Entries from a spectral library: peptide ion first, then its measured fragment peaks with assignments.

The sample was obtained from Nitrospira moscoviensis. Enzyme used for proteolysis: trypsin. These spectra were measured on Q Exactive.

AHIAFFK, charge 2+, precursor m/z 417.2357
#1 60.0450:4
#2 70.0656:20
#3 72.0811:6
#4 72.4584:4
#5 72.4635:3
#6 84.0810:29 (imm. K-17)
#7 86.0966:20 (imm. L/I)
#8 87.0443:2
#9 101.1075:2 (imm. K)
#10 110.0710:31 (imm. H)
#11 120.0804:100 (imm. F)
#12 123.1166:3
#13 129.1017:33 (y_1-18)
#14 130.0857:23 (y_1-17)
#15 136.0756:2
#16 136.0859:10
#17 138.0650:2
#18 145.0491:2
#19 147.1120:31 (y_1)
#20 155.0810:3
#21 157.1328:2 (int(IA-28))
#22 164.0809:3
#23 166.0605:13
#24 173.1274:13
#25 175.1177:6
#26 177.1020:5
#27 181.1082:17 (a_2)
#28 183.1491:3
#29 185.1281:5 (int(IA))
#30 192.0757:18
#31 199.1072:3
#32 201.1229:3
#33 202.1057:6
#34 205.0960:17
#35 209.1022:51 (b_2)
#36 211.1429:2
#37 216.1216:6
#38 219.1119:4 (int(AF))
#39 223.1549:6 (int(HI-28))
#40 244.1650:2
#41 248.1586:5
#42 251.1483:3 (int(HI))
#43 267.1469:3
#44 276.1693:4 (y_2-18)
#45 280.1744:2
#46 294.1798:19 (y_2)
#47 304.1748:3 (b_3-18)
#48 322.1864:13 (b_3)
#49 332.1963:7 (int(IAF))
#50 346.9713:2
#51 350.1810:4
#52 381.7165:11 (y_6^2)
#53 393.2222:10 (b_4)
#54 422.2374:2
#55 441.2473:7 (y_3)
#56 461.2480:3
#57 469.2568:2 (int(HIAF))
#58 512.2855:9 (y_4)
#59 540.2869:3 (b_5)
#60 559.3441:7
#61 580.3739:2
#62 625.3692:8 (y_5)
#63 632.3693:4
#64 687.3891:4
Assignment confidence: 0.99

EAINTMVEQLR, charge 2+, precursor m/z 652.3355
#1 101.0711:6 (imm. Q)
#2 102.0549:13 (a_1)
#3 104.0527:17 (imm. M)
#4 110.0710:10
#5 120.0805:7
#6 129.1016:22
#7 136.0749:8
#8 147.1118:5
#9 155.0805:18
#10 157.1329:10
#11 158.0914:7 (y_1-17)
#12 159.1122:5
#13 169.1327:34
#14 171.1118:5
#15 173.0912:48 (a_2)
#16 175.1180:57 (y_1)
#17 175.1319:5
#18 183.0759:31 (b_2-18)
#19 183.1117:7
#20 188.1018:7 (int(NT-28))
#21 198.0873:8 (int(NT-18))
#22 201.0672:5
#23 201.0859:100 (b_2)
#24 211.1065:6
#25 216.0977:15 (int(NT))
#26 217.1358:34
#27 228.1329:21 (int(IN))
#28 230.1122:6
#29 268.1644:18
#30 271.1757:7 (y_2-17)
#31 288.2012:12 (y_2)
#32 296.1587:10 (b_3-18)
#33 311.1693:5 (int(INT-18))
#34 314.1697:6 (b_3)
#35 329.1799:7 (int(INT))
#36 365.1811:5
#37 389.2142:5
#38 399.2344:6 (y_3-17)
#39 416.2597:32 (y_3)
#40 464.2345:7
#41 486.7485:6 (y_8-18^2)
#42 487.2406:10 (y_8-17^2)
#43 493.2343:11
#44 511.2481:15 (b_5-18)
#45 545.3021:48 (y_4)
#46 549.2640:7
#47 573.3282:10
#48 644.3698:62 (y_5)
#49 701.3832:9
#50 775.4088:59 (y_6)
#51 832.4243:5
#52 858.4397:5 (y_7-18)
#53 876.4554:66 (y_7)
#54 886.4213:6
#55 887.4742:6
#56 944.4929:11
#57 972.4927:18 (y_8-18)
#58 973.4795:27 (y_8-17)
#59 974.4681:8
#60 990.4985:75 (y_8)
#61 992.4838:8
#62 1059.5399:33
#63 1060.5156:10
#64 1103.5714:10
Assignment confidence: 0.99

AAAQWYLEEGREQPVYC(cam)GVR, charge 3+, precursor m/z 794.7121
#1 167.0805:11
#2 170.0583:14
#3 175.1178:31 (y_1)
#4 183.0768:9
#5 200.1021:37 (int(AQ))
#6 203.1200:16
#7 214.1163:19 (b_3)
#8 221.8034:10
#9 231.1155:11
#10 231.1445:15
#11 244.0917:12
#12 263.7696:8
#13 280.3727:8
#14 323.9051:10
#15 342.1786:10 (b_4)
#16 426.1271:14
#17 443.1560:26
#18 457.2123:14
#19 461.1797:8
#20 483.2324:11
#21 528.2538:11 (b_5)
#22 642.3332:30
#23 654.3066:12 (y_5)
#24 660.8270:26 (y_11^2)
#25 692.8182:10
#26 715.3737:22
#27 725.3436:35 (y_12^2)
#28 789.8697:32 (y_13^2)
#29 801.7529:12
#30 836.3448:11
#31 846.4102:69 (y_14^2)
#32 850.4232:29 (y_7)
#33 927.9399:77 (y_15^2)
#34 928.4429:100 (y_15^2 13C)
#35 946.4733:23
#36 1014.4951:12
#37 1020.9832:90 (y_16^2)
#38 1031.4453:10
#39 1032.4451:10
#40 1076.4927:21 (y_17-17^2)
#41 1085.5060:10
#42 1107.5441:10 (y_9)
#43 1121.5150:10
#44 1334.5950:11
Assignment confidence: 0.99